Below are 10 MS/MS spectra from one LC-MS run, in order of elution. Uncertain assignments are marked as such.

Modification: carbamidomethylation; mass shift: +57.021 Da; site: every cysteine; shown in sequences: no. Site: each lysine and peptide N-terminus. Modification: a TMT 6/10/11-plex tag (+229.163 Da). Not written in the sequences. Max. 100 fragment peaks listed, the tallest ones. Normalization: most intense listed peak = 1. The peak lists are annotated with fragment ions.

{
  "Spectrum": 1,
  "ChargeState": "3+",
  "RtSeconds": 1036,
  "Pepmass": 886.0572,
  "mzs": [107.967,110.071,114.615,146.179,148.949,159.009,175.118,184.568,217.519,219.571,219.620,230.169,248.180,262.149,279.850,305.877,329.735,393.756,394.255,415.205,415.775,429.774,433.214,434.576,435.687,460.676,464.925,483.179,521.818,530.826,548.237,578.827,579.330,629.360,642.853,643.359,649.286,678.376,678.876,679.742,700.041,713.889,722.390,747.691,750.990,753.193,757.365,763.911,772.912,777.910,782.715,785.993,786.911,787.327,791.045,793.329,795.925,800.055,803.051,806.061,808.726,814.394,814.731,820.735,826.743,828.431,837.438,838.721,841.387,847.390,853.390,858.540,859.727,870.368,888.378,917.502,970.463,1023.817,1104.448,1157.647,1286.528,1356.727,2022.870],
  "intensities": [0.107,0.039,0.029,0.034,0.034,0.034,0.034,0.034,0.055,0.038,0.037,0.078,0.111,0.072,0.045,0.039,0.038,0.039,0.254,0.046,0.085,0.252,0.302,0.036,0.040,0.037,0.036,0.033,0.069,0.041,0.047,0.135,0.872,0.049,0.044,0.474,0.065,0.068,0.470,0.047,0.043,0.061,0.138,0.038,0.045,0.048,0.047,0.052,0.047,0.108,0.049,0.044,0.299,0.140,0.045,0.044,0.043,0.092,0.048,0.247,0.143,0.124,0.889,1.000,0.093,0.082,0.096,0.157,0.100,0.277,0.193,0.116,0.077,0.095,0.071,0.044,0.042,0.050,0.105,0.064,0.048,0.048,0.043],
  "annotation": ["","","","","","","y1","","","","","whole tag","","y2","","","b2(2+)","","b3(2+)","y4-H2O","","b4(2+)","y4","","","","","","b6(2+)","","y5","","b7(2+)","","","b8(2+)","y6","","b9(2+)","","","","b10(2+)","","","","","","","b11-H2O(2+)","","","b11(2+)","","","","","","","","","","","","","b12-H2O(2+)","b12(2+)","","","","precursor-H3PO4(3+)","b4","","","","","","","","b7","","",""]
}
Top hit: KAEAPSDQASETS(ph)S(ph)TDGNSR
Posterior probability: 50%
Other contenders: KAEAPSDQASET(ph)SS(ph)TDGNSR 25%; KAEAPSDQASET(ph)S(ph)STDGNSR 20%
The site of the modification is ambiguous.

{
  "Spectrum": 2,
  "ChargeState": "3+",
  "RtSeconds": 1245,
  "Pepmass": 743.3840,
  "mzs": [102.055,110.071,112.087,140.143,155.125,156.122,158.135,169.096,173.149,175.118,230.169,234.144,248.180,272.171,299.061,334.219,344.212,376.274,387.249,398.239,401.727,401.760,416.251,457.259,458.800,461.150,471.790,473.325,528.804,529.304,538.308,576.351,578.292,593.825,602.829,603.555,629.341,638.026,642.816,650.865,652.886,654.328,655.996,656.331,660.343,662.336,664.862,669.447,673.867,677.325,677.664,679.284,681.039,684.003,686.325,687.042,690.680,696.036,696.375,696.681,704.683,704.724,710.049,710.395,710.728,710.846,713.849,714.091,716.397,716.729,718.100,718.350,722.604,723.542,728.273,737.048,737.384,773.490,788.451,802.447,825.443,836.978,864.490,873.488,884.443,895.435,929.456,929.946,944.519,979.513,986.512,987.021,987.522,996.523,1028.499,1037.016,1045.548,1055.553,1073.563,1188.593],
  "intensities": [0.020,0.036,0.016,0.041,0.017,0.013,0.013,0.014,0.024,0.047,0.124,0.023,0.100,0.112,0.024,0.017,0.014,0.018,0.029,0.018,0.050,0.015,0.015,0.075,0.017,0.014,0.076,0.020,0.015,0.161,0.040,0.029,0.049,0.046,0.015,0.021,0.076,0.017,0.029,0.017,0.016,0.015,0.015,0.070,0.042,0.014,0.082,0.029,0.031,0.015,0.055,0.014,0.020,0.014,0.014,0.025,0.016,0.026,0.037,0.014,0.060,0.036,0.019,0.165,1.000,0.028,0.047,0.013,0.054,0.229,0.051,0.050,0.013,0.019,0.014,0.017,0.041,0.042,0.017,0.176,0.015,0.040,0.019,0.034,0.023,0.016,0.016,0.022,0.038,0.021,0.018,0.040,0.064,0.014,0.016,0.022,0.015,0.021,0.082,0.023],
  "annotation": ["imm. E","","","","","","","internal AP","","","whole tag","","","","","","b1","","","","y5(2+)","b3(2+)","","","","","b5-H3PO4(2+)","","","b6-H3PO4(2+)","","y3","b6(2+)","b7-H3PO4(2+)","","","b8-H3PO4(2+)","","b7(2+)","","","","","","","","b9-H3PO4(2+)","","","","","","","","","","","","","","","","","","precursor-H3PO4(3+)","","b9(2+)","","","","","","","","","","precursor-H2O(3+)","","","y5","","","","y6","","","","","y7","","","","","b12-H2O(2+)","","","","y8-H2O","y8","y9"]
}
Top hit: NTKGT(ph)DEAAPEKEA
Posterior probability: 85%
Other contenders: NT(ph)KGTDEAAPEKEA 15%
The site of the modification is ambiguous.

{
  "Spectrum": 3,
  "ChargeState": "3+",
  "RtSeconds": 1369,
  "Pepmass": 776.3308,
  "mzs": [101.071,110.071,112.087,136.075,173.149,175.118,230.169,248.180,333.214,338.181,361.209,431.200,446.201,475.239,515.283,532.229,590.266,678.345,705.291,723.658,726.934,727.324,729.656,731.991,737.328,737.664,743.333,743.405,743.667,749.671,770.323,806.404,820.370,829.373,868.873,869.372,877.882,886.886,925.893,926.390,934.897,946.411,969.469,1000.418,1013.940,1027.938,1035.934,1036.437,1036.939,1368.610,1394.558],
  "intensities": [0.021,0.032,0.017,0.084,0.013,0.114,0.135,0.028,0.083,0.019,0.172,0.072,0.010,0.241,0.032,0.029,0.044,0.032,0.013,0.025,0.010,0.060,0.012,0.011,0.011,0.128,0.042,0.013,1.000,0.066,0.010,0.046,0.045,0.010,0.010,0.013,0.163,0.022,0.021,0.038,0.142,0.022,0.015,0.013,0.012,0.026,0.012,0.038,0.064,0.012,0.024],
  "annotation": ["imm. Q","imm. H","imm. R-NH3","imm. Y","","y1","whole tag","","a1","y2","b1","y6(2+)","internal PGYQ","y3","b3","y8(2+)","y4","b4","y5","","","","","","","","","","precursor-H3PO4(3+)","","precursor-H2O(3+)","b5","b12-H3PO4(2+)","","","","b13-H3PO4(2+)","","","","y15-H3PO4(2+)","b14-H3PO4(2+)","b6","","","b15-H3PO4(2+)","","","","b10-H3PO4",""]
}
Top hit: MPGYQYQS(ph)SDRDDHYR
Posterior probability: 90%
Other contenders: MPGYQYQSS(ph)DRDDHYR 10%
The site of the modification is ambiguous.

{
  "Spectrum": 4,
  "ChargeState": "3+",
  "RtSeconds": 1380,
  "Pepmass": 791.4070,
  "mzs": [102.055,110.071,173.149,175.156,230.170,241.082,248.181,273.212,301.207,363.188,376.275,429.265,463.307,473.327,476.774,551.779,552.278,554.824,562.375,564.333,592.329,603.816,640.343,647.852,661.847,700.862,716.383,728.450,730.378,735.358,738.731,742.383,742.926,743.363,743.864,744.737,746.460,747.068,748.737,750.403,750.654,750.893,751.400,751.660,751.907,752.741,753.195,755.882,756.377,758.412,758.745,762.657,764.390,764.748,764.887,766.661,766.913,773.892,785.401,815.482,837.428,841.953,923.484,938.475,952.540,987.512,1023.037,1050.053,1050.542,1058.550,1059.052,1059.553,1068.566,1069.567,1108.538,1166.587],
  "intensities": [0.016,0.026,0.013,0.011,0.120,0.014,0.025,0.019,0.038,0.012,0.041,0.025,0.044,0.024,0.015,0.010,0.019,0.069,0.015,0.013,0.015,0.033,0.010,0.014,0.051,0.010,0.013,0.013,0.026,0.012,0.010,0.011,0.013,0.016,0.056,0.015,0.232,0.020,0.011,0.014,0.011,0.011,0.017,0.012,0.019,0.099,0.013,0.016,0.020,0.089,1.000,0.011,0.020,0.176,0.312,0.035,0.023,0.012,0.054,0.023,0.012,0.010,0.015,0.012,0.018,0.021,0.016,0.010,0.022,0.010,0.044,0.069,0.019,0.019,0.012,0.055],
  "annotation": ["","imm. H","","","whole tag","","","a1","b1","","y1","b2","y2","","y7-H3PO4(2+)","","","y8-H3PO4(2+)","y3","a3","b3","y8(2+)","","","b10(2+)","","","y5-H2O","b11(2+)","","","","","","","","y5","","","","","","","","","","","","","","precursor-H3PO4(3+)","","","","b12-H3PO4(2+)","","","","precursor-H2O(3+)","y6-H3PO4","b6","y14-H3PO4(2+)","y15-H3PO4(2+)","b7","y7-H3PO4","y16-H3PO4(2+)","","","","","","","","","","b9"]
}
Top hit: AQYSSATLDRHS(ph)PSVSK
Posterior probability: 99%

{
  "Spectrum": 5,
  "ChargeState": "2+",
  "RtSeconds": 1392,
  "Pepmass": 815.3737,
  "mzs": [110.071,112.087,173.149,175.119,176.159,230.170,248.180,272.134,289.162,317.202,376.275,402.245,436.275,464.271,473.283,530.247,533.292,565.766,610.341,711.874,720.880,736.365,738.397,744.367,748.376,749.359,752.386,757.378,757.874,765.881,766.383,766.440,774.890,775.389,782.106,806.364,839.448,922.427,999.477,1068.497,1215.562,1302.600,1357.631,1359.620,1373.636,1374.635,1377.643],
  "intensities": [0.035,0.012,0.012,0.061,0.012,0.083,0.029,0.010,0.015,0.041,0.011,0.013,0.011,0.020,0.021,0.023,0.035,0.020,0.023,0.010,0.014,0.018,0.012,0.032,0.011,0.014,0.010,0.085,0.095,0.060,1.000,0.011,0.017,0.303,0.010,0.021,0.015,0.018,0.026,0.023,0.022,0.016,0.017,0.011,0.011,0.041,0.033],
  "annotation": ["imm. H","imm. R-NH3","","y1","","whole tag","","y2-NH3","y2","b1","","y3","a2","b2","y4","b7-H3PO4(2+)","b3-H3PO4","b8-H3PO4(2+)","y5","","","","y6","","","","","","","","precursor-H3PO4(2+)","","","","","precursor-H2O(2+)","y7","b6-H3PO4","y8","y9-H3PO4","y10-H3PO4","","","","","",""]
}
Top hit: SFS(ph)CTQHALNR
Posterior probability: 99%

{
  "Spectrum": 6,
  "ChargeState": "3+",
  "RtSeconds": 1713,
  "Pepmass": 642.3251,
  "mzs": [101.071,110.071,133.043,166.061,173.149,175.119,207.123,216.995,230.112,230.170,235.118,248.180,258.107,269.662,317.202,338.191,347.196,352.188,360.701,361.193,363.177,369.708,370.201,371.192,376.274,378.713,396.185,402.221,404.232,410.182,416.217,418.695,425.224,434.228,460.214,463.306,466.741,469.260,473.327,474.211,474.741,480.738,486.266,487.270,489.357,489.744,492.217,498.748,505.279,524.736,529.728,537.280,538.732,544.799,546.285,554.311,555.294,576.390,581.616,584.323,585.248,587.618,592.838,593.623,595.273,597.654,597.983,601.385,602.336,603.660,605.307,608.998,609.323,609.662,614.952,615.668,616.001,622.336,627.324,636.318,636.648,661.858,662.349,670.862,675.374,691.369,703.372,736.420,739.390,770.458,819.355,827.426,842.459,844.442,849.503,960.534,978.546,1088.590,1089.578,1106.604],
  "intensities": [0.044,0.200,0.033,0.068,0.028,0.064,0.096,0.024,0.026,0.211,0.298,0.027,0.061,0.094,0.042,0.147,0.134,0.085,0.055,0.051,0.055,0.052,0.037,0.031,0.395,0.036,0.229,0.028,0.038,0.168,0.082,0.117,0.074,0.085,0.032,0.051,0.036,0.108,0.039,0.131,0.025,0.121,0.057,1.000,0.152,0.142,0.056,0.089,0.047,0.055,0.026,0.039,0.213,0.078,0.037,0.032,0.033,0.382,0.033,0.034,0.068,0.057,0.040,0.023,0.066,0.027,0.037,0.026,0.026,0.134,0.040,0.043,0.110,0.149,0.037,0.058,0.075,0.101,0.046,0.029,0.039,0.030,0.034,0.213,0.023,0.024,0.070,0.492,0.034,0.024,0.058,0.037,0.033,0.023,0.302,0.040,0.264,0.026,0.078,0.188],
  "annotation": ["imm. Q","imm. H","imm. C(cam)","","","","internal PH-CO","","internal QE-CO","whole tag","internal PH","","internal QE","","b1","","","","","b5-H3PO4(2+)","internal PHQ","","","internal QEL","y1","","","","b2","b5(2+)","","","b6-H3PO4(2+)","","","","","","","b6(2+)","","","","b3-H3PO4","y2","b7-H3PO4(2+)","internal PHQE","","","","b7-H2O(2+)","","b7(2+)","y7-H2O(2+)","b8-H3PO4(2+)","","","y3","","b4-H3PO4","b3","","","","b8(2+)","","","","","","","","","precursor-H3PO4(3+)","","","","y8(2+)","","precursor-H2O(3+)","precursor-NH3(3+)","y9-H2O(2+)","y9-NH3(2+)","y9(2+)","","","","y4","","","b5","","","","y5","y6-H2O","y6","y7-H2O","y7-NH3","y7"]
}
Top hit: SST(ph)PHQELCSLK
Posterior probability: 90%
Other contenders: SS(ph)TPHQELCSLK 5%
The site of the modification is ambiguous.

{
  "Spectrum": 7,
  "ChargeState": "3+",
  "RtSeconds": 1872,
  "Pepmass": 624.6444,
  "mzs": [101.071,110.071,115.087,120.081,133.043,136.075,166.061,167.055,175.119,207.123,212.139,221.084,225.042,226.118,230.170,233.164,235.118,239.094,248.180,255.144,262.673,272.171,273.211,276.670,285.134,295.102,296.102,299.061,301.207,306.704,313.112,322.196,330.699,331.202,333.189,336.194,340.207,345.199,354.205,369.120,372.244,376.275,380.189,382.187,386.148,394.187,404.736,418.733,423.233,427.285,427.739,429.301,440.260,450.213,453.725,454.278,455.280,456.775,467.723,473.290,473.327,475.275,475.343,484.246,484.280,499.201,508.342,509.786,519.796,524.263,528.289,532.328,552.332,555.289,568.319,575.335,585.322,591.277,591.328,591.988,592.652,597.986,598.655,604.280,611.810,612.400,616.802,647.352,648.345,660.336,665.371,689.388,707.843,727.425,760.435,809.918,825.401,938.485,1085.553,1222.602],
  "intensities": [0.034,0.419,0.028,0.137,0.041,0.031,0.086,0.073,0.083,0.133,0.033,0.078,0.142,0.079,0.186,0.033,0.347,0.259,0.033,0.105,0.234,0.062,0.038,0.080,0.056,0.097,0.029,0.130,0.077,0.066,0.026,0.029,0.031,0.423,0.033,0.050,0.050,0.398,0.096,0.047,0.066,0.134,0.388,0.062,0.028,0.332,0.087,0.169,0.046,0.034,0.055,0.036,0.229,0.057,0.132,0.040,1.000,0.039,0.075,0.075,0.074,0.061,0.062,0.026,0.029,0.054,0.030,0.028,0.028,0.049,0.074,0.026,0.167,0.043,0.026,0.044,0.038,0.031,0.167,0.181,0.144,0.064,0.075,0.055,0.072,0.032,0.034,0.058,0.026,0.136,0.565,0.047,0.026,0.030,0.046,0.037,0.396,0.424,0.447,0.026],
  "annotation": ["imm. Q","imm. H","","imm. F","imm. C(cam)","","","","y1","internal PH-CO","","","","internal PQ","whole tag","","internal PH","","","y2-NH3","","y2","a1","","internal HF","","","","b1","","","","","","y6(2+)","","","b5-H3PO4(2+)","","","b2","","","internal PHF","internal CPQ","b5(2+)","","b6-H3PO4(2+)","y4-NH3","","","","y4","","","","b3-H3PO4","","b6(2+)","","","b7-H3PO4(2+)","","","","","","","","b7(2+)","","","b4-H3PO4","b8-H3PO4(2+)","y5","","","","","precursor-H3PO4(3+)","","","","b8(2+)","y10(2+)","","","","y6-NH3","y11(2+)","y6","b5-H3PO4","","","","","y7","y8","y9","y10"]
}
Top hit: AAT(ph)PHFLCPQPAPR
Posterior probability: 99%

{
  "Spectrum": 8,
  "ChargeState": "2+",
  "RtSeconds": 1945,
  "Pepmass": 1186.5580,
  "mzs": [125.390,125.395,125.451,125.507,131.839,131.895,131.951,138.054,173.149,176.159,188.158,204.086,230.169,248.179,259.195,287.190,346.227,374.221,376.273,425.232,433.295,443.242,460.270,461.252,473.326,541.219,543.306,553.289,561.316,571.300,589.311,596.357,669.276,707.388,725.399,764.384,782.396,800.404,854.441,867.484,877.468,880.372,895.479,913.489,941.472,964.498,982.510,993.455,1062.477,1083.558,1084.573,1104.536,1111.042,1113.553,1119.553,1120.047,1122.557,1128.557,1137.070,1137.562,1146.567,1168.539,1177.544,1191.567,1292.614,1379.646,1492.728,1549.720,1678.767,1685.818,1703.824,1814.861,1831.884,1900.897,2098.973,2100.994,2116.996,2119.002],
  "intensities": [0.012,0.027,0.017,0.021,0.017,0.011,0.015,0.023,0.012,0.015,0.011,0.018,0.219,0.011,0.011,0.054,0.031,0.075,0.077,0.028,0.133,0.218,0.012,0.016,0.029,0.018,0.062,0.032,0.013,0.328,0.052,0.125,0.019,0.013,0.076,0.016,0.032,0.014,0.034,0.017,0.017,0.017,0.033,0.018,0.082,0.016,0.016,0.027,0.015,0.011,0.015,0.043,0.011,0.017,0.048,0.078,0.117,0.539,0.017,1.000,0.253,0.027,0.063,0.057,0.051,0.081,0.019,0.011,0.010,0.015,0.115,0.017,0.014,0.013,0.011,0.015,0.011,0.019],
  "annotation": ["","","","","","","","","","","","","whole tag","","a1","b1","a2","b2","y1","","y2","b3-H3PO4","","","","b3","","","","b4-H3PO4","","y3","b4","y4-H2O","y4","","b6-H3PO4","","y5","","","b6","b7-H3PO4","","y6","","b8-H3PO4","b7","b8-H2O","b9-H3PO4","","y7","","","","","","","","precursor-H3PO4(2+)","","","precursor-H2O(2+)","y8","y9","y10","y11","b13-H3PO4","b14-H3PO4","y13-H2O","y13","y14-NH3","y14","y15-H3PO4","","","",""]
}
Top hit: GSS(ph)QPNLSTSYSEEYGK
Posterior probability: 99%

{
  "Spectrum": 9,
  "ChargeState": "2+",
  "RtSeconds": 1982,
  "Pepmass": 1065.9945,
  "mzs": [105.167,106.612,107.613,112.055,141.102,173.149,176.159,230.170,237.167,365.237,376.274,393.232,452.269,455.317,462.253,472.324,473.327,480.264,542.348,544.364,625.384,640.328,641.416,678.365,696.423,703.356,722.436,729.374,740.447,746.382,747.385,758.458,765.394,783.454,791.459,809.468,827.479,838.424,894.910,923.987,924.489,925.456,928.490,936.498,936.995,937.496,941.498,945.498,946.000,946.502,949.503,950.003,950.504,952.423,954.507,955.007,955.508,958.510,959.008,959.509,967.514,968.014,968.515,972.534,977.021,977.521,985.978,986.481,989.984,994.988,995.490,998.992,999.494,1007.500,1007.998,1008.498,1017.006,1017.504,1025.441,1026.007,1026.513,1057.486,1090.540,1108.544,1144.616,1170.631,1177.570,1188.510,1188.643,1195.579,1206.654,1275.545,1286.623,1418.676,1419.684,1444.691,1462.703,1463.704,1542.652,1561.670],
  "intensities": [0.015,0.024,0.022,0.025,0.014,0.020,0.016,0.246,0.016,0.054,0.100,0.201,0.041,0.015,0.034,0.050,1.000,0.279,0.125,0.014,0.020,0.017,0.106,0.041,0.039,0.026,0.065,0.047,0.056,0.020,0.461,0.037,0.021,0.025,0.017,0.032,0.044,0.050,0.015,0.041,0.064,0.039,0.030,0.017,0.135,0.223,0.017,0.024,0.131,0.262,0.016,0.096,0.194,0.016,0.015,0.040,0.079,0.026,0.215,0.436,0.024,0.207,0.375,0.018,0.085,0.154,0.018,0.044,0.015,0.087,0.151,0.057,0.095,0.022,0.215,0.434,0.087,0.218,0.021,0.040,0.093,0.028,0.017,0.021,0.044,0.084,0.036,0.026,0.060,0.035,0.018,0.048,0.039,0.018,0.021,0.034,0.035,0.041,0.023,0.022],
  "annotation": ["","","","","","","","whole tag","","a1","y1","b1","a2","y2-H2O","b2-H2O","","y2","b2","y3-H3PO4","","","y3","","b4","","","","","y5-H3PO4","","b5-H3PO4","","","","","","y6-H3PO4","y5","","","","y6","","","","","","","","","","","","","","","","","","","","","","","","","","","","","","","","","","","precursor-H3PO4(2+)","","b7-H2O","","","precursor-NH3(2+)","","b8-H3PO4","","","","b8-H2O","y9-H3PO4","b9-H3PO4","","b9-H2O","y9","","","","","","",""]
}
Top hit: YSPTS(ph)PTYSPTS(ph)PK
Posterior probability: 98%

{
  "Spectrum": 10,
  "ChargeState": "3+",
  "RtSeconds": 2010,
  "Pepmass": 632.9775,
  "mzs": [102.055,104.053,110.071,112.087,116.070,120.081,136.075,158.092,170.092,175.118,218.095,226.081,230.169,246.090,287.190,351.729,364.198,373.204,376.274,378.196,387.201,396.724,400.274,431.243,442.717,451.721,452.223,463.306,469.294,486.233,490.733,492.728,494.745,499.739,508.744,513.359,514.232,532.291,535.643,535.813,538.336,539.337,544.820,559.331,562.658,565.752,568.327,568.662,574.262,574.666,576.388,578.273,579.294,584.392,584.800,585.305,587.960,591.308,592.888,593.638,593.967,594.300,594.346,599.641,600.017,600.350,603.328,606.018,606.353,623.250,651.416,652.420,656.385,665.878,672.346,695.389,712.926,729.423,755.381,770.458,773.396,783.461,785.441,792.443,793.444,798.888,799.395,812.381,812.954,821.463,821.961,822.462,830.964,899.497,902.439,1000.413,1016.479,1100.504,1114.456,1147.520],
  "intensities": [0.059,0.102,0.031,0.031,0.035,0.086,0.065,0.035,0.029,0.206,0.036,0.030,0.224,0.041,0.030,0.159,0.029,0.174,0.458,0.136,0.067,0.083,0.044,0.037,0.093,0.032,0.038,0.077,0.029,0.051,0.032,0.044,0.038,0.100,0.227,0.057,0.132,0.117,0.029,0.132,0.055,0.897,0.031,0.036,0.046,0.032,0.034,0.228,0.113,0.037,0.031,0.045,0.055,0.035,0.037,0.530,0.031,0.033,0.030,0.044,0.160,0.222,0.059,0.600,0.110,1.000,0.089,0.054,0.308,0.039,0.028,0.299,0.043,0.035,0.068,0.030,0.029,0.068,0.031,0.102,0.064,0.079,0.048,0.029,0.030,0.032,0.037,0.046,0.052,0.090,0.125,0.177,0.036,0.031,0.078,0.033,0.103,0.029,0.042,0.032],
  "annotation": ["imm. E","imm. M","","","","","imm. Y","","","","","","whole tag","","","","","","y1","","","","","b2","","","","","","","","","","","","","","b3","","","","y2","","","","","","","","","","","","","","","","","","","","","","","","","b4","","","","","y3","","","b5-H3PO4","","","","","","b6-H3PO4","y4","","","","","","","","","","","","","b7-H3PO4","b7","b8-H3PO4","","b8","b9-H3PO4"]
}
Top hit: SNTAS(ph)TENMLYK
Posterior probability: 85%
Other contenders: SNTAST(ph)ENMLYK 10%
The site of the modification is ambiguous.

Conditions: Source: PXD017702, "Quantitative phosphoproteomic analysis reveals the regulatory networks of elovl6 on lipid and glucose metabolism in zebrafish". Source species: Danio rerio. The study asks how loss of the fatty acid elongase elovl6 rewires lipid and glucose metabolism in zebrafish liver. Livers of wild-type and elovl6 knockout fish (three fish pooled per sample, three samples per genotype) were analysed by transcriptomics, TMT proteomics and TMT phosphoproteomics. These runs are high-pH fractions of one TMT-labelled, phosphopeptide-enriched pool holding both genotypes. The sample: material: liver; extract: IMAC phosphopeptide enrichment; tmt mix: wild type and elovl6 knockout livers. The sample was digested using trypsin. Instrument: Q Exactive Plus, HCD.